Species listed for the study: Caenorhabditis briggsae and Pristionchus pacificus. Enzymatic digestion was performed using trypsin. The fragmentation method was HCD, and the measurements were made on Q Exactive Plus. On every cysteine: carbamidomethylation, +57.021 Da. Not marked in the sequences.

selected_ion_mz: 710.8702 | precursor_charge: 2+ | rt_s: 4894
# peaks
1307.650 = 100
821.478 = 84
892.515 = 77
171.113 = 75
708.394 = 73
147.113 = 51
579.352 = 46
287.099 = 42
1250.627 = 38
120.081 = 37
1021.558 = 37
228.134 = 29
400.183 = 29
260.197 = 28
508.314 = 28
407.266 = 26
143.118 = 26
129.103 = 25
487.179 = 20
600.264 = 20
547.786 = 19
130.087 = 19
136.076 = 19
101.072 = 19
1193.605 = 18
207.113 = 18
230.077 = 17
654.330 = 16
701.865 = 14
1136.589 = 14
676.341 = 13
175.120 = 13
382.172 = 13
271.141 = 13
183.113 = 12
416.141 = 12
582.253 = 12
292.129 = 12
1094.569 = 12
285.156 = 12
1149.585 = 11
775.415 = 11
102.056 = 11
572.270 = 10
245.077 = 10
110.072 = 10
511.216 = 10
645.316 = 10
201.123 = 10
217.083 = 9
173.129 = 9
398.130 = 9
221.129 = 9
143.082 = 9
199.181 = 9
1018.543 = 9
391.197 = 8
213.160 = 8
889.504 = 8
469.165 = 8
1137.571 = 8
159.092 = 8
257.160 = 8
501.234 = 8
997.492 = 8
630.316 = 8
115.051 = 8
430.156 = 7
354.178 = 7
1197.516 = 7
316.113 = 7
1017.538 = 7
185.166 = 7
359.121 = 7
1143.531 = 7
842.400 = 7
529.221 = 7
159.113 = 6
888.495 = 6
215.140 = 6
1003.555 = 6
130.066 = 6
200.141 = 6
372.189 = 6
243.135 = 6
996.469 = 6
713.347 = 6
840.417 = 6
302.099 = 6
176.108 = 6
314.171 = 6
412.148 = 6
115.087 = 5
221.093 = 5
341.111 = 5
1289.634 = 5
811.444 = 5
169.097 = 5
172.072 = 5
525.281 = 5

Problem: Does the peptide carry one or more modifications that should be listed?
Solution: No reportable modification.

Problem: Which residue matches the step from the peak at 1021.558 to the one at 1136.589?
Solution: The separation is 115.031, consistent with aspartate (D) at residue mass 115.027.

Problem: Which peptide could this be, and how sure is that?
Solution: IGGGDEALEATFLK (prob. 99%)

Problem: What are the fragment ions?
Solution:
102.056 immonium E
115.051 int. GG
120.081 immonium F
129.103 y1-H2O
130.087 y1-NH3
143.118 a2
147.113 y1
171.113 b2
172.072 int. GGG
200.141 a3
215.140 int. LE-CO
217.083 int. DE-CO
228.134 b3
230.077 int. GGD
243.135 int. LE
245.077 int. DE
257.160 a4
260.197 y2
285.156 b4
287.099 int. GGGD
302.099 int. GDE
314.171 int. EAL
316.113 int. DEA
359.121 int. GGDE
372.189 a5
382.172 b5-H2O
400.183 b5
407.266 y3
501.234 a6
508.314 y4
511.216 b6-H2O
529.221 b6
572.270 a7
579.352 y5
582.253 b7-H2O
600.264 b7
654.330 y13²⁺
701.865 precursor-H2O²⁺
708.394 y6
713.347 b8
821.478 y7
892.515 y8
996.469 b11-H2O
1003.555 y9-H2O
1021.558 y9
1136.589 y10
1143.531 b12-H2O
1193.605 y11
1250.627 y12
1289.634 y13-H2O
1307.650 y13

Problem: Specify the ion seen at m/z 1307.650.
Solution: The ion y13 gives the peak at m/z 1307.650; it corresponds to the last 13 residues (GGGDEALEATFLK), charge 1+.

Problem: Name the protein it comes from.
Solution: Phosphoserine aminotransferase (WBGene00090652, A0A454XWM2, Pristionchus pacificus), residues 304 to 317.